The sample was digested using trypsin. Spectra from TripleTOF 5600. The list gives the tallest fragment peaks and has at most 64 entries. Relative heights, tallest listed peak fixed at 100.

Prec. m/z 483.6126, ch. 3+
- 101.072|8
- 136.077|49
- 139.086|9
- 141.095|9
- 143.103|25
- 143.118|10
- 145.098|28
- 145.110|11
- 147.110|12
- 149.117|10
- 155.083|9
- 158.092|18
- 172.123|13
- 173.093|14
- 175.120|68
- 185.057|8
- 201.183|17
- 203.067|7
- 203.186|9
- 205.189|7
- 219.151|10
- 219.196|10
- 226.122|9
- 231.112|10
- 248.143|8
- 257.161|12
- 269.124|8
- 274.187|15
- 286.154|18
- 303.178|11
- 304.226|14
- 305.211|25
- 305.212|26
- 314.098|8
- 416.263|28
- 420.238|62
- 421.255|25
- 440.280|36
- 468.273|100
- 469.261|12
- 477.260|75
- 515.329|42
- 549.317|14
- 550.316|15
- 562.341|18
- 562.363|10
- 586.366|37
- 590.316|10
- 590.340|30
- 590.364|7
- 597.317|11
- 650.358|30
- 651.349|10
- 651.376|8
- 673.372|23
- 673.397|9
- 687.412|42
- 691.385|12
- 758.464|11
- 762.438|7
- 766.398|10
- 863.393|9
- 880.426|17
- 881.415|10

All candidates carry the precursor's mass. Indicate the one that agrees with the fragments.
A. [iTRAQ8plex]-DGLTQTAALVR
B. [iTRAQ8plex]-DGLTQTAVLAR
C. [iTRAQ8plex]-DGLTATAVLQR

C - [iTRAQ8plex]-DGLTATAVLQR. A count of matched b and y ions gives 7 for A, 6 for B and 12 for C.

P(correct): 99%
Ion assignments:
  145.098 internal TA-CO
  158.092 y1-NH3
  173.093 internal TA
  175.120 y1
  286.154 y2-NH3
  303.178 y2
  305.212 intact tag
  416.263 y3
  420.238 b1
  421.255 y8-H2O^2
  477.260 b2
  515.329 y4
  562.341 a3
  586.366 y5
  590.340 b3
  673.372 b4-H2O
  687.412 y6
  691.385 b4
  758.464 y7
  762.438 b5